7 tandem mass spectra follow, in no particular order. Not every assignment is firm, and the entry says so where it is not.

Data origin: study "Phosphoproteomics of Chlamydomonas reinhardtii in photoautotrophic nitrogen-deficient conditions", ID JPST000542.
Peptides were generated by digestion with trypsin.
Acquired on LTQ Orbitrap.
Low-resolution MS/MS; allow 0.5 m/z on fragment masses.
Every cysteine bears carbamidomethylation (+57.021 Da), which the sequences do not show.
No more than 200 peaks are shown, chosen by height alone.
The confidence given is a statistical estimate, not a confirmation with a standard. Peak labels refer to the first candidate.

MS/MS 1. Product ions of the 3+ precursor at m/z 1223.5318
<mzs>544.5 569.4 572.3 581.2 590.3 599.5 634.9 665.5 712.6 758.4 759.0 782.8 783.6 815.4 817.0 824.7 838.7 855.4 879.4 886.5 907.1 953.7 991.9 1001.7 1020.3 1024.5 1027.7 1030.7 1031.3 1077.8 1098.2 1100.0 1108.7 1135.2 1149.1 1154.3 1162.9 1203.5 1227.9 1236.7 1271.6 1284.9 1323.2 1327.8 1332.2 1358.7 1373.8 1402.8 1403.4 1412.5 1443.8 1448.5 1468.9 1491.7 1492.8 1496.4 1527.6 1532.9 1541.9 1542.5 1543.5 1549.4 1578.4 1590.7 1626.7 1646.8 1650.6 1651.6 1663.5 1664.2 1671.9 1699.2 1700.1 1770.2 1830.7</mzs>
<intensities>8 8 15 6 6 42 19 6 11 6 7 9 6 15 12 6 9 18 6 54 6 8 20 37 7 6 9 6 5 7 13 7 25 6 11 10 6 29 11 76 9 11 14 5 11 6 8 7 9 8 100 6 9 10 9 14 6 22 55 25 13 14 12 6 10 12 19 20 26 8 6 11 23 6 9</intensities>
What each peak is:
| m/z | ion |
|---|---|
| 572.3 | y5 |
| 758.4 | y6 +W |
| 815.4 | y7 +G |
| 886.5 | y8 +A |
| 1001.7 | y9 +D |
| 599.5 | y11++ +PV |
| 634.9 | y12++ +A |
| 759.0 | y14++ +FT |
| 1323.2 | y23++ |
| 1358.7 | y24++ +A |
| 1443.8 | y26++ +GL |
| 1541.9 | y28++ +PV |
| 1024.5 | b10 |
| 1448.5 | b13 +S(+79.97)WA |
| 1236.7 | b22++ |
| 1549.4 | b28++ |
| 1532.9 | y28-H2O++ |
| 569.4 | b5-H2O |
| 855.4 | b16-H3PO4++ |
| 1590.7 | b29-H2O++ |
| 1650.6 | b31-H3PO4++ |
| 1699.2 | b31++ or b32-H3PO4++ |
Best match: (-17.03)-QLFSQPVGLAS(+79.97)WADDEDDDFTAPVDAGWTQAPR [probable, 85%] or another sequence or form [outside chance, 15%]
Theoretical neutral mass: 3667.5781 Da

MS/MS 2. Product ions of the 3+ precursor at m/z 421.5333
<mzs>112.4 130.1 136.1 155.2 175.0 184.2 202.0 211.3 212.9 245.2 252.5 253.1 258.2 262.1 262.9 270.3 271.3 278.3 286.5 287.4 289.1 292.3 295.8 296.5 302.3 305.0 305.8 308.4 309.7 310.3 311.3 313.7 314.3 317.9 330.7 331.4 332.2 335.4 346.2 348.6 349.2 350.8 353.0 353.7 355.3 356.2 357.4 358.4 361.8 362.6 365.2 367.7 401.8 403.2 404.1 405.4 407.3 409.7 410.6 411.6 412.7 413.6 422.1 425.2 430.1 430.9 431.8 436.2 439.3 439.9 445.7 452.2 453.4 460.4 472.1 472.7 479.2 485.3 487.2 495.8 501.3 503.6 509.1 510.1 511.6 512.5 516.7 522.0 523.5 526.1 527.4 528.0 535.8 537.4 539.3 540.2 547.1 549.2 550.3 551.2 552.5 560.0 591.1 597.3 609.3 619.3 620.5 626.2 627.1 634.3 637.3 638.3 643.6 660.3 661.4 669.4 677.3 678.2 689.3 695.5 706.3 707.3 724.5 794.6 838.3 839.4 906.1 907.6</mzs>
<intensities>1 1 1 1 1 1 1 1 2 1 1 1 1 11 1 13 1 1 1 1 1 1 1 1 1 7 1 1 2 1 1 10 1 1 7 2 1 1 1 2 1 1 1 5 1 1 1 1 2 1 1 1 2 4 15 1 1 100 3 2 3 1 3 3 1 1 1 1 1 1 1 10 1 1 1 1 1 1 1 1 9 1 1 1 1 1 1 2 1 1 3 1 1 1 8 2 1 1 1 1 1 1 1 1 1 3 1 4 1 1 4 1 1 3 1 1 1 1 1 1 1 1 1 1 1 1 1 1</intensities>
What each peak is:
| m/z | ion |
|---|---|
| 262.1 | y2 +SR |
| 425.2 | y3 +Y |
| 626.2 | y5 +SN |
| 637.3 | b5 |
| 501.3 | b8++ +SNY |
| 619.3 | b5-H2O |
| 353.7 | b6-H2O++ |
| 313.7 | y5++ or b6-H3PO4++ |
| 452.2 | b8-H3PO4++ or b4-H3PO4 |
| 620.5 | b5-H2O isotope |
| 627.1 | y5 isotope |
| 638.3 | b5 isotope |
Best match: RLS(+79.97)ISSNYSR [favoured, 75%] or RLSIS(+79.97)SNYSR [outside chance, 15%] or RLSISS(+79.97)NYSR [outside chance, 5%]

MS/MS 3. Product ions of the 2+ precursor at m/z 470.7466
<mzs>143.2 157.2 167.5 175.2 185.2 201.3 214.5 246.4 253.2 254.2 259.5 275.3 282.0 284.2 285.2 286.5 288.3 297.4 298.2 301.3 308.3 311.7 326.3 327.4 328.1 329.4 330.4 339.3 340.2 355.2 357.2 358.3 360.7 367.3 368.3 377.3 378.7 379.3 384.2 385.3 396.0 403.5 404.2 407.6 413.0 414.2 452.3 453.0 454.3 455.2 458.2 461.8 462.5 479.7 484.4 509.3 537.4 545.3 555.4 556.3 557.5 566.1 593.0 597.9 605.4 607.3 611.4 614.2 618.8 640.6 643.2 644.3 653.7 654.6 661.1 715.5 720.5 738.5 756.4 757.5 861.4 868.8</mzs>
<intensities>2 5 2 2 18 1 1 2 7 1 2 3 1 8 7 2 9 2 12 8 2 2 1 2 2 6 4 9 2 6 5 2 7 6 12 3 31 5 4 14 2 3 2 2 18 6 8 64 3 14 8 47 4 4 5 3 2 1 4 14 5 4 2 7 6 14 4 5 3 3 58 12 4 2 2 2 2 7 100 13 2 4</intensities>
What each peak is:
| m/z | ion |
|---|---|
| 175.2 | y1 +R |
| 288.3 | y2 +I |
| 455.2 | y3 +S(+79.97) |
| 556.3 | y4 +T |
| 643.2 | y5 +S |
| 756.4 | y6 +L |
| 378.7 | y6++ |
| 185.2 | b2 +AL |
| 298.2 | b3 +L |
| 385.3 | b4 +S |
| 545.3 | y5-H3PO4 |
| 367.3 | b4-H2O |
| 555.4 | b6-H3PO4 |
| 461.8 | precursor-H2O++ |
| 644.3 | y5 isotope |
| 757.5 | y6 isotope |
Best match: ALLSTS(+79.97)IR [probable, 90%] or ALLST(+79.97)SIR [outside chance, 5%]
Theoretical neutral mass: 939.4790 Da

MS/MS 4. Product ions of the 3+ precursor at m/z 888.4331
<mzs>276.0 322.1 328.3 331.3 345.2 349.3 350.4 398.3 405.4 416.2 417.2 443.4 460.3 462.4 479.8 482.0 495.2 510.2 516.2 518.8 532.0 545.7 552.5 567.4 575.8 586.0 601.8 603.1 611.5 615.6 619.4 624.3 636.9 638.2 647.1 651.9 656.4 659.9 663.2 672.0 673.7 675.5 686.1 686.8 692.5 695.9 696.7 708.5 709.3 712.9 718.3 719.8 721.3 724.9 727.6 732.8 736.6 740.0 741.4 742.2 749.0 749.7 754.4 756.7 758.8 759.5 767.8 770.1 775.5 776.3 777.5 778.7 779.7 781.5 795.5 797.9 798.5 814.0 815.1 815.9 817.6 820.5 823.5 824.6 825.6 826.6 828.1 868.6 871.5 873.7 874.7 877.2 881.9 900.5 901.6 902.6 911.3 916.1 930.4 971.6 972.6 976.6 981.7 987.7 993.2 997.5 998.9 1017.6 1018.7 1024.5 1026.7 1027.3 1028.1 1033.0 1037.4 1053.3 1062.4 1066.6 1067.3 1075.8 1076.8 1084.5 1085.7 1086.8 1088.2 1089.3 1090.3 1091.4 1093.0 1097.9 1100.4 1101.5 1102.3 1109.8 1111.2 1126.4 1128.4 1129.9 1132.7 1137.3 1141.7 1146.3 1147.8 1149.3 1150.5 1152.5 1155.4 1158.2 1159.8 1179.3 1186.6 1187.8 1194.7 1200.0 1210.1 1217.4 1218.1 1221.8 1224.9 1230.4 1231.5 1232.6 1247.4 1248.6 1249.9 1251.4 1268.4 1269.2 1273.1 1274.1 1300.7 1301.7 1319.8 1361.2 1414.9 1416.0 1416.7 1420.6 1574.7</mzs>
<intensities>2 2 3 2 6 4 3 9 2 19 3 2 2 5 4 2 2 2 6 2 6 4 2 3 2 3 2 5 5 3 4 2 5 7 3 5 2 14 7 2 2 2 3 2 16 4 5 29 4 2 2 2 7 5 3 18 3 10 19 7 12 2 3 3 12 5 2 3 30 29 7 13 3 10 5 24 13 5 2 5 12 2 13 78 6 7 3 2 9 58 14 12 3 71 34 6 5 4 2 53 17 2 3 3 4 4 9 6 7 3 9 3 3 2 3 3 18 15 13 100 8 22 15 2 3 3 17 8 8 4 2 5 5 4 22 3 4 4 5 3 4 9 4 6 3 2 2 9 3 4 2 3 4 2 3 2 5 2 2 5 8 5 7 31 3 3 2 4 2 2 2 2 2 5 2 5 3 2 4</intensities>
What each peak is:
| m/z | ion |
|---|---|
| 349.3 | y3 +TTK |
| 462.4 | y4 +L |
| 900.5 | y8 |
| 971.6 | y9 +A |
| 1084.5 | y10 +L |
| 708.5 | y13++ +PAY |
| 758.8 | y14++ +T |
| 998.9 | y18++ |
| 1075.8 | y20++ +PG |
| 1111.2 | y21++ +A |
| 1090.3 | b9 |
| 1248.6 | b11 +GT |
| 1416.7 | b13 +PA |
| 1158.2 | b21++ |
| 1026.7 | y20-H3PO4++ |
| 345.2 | b3-H3PO4 |
| 416.2 | b4-H3PO4 |
| 1231.5 | b11-NH3 |
| 781.5 | b14-H2O++ |
| 797.9 | b15-H3PO4++ |
| 873.7 | b16-H2O++ |
| 659.9 | y12++ or b13-H3PO4++ |
| 741.4 | b14-H3PO4++ or y21+++ |
| 1062.4 | a9 or y21-H3PO4++ |
| 1066.6 | y10-H2O or y20-H2O++ |
| 417.2 | b4-H3PO4 isotope |
| 901.6 | y8 isotope |
| 972.6 | y9 isotope |
| 1091.4 | b9 isotope |
| 1232.6 | b11-NH3 isotope |
Best match: FQS(+79.97)APGS(+79.97)RVGTPAYLAPEVILTTK [favoured, 75%] or FQS(+79.97)APGSRVGT(+79.97)PAYLAPEVILTTK [outside chance, 25%]

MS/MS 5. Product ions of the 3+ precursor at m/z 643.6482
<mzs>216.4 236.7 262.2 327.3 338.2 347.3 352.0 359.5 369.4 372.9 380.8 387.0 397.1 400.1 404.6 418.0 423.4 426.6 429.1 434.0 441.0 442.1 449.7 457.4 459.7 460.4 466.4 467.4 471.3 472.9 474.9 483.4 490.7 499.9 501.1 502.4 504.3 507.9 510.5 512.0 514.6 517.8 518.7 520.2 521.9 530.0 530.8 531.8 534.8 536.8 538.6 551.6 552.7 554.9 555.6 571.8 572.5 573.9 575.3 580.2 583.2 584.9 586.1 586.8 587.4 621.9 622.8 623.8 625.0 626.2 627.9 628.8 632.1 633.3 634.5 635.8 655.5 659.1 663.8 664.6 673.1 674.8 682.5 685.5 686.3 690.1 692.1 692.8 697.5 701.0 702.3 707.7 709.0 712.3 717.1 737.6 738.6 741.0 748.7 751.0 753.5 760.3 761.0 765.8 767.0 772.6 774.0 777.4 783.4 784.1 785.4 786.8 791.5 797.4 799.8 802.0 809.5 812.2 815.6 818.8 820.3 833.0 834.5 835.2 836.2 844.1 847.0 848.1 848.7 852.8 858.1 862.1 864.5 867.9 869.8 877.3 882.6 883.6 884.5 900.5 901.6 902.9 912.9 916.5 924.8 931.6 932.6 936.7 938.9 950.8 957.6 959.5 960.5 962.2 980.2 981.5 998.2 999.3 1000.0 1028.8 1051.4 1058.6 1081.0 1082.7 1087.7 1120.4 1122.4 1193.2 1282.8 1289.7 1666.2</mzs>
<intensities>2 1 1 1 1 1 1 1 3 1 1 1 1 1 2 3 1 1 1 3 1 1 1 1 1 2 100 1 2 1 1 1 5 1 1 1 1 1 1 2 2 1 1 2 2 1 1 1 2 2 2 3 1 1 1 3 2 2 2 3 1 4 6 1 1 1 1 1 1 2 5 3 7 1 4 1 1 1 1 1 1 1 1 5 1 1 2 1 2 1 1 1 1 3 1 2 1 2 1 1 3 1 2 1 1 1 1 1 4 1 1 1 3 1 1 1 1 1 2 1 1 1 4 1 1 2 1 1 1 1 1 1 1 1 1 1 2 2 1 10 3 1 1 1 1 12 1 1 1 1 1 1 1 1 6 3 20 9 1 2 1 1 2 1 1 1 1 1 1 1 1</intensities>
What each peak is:
| m/z | ion |
|---|---|
| 369.4 | y7++ |
| 418.0 | y8++ +P |
| 931.6 | y9 +P |
| 466.4 | y9++ |
| 573.9 | y11++ +SQ |
| 712.3 | b7 |
| 783.4 | b8 +A |
| 998.2 | b10 +SQ |
| 900.5 | b10-H3PO4 |
| 981.5 | b10-NH3 |
| 490.7 | b10-H2O++ |
| 901.6 | b10-H3PO4 isotope |
| 932.6 | y9 isotope |
| 999.3 | b10 isotope |
Best match: M(+15.99)GS(+79.97)GLGLASQPPPPAPLSR [probable, 90%]
Theoretical neutral mass: 1927.9227 Da

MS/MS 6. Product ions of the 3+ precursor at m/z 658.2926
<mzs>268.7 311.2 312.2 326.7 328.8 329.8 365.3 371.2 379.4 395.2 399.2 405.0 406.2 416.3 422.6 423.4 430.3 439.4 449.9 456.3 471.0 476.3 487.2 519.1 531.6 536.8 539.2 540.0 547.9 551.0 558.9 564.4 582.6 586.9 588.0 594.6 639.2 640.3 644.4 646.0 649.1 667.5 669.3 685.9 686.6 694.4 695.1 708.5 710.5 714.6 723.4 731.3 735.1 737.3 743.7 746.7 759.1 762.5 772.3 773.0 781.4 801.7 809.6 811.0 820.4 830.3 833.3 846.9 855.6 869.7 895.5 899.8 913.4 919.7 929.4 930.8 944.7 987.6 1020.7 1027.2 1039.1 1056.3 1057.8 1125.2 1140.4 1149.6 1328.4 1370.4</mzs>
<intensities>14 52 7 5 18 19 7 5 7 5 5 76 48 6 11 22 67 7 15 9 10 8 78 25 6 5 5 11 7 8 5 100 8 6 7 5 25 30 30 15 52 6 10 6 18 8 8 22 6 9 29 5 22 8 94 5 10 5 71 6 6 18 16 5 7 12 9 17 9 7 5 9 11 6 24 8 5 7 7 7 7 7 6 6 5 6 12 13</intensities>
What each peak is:
| m/z | ion |
|---|---|
| 430.3 | y4 |
| 487.2 | y5 +G |
| 714.6 | y8 +GAV |
| 531.6 | y11++ +VTF |
| 710.5 | y15++ |
| 846.9 | y18++ +GSE |
| 669.3 | b6 |
| 694.4 | b14++ |
| 743.7 | b15++ +V |
| 772.3 | b16++ +G |
| 899.8 | b19++ +PTG |
| 640.3 | y7-NH3 |
| 551.0 | y12-H2O++ |
| 456.3 | b5-H3PO4 |
| 913.4 | b10-H3PO4 |
| 695.1 | b15-H3PO4++ |
| 735.1 | b15-H2O++ |
| 723.4 | b16-H3PO4++ |
Best match: S(+79.97)LGSEDEGGVTFGAVGPTGR [uncertain, 60%] or SLGS(+79.97)EDEGGVTFGAVGPTGR [outside chance, 35%]

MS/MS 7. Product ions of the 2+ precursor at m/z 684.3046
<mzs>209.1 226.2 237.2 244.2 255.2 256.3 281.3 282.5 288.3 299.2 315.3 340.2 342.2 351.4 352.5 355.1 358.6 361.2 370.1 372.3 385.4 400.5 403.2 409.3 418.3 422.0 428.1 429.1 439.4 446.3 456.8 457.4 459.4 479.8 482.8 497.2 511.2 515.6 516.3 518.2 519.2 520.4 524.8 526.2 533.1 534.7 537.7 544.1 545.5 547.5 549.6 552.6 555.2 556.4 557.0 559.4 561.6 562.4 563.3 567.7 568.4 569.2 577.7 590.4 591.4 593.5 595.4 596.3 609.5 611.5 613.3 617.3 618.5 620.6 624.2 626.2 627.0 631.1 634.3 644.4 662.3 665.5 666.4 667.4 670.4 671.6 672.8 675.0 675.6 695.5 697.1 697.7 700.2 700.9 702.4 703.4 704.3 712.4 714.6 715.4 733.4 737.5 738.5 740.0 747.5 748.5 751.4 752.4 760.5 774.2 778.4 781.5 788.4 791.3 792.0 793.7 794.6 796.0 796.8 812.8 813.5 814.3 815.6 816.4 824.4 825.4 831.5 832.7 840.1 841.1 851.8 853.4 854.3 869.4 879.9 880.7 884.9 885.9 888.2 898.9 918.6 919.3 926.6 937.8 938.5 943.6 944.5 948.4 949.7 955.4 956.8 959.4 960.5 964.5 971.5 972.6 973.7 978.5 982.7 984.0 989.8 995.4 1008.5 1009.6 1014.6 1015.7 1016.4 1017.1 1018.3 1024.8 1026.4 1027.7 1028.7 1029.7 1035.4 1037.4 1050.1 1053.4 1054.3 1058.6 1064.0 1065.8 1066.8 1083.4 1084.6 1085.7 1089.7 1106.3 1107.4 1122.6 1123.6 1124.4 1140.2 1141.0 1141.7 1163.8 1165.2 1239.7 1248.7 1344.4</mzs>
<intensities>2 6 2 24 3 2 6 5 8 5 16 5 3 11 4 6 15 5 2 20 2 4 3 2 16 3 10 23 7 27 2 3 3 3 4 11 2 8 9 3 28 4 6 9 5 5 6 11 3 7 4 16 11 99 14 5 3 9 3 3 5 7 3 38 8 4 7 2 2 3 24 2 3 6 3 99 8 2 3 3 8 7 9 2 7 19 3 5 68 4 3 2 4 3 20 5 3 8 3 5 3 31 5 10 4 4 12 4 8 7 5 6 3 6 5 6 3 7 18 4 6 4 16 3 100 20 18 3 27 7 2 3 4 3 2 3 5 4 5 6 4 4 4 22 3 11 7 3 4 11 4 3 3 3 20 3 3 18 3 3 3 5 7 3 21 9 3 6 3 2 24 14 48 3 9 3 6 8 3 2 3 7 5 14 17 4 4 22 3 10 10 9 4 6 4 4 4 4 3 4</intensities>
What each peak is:
| m/z | ion |
|---|---|
| 244.2 | y2 +PK |
| 315.3 | y3 +A |
| 372.3 | y4 +G |
| 519.2 | y5 +F |
| 590.4 | y6 +A |
| 737.5 | y7 +F |
| 824.4 | y8 +S |
| 971.5 | y9 +F |
| 1028.7 | y10 +G |
| 340.2 | b3 +TGT(+79.97) |
| 544.1 | b5 +GF |
| 778.4 | b7 +SF |
| 1053.4 | b10 +AFG |
| 226.2 | y2-H2O |
| 556.4 | y11-H3PO4++ |
| 299.2 | b4-H3PO4 |
| 446.3 | b5-H3PO4 |
| 526.2 | b5-H2O |
| 613.3 | b6-H2O |
| 751.4 | b8-H3PO4 |
| 978.5 | b9-H2O |
| 955.4 | b10-H3PO4 |
| 1035.4 | b10-H2O |
| 1026.4 | b11-H3PO4 |
| 1123.6 | b12-H3PO4 |
| 675.6 | precursor-H2O++ |
| 520.4 | y5 isotope |
| 591.4 | y6 isotope |
| 738.5 | y7 isotope |
| 752.4 | b8-H3PO4 isotope |
| 825.4 | y8 isotope |
| 972.6 | y9 isotope |
| 1029.7 | y10 isotope |
| 1054.3 | b10 isotope |
Best match: TGT(+79.97)GFSFAFGAPK [favoured, 65%] or T(+79.97)GTGFSFAFGAPK [outside chance, 30%]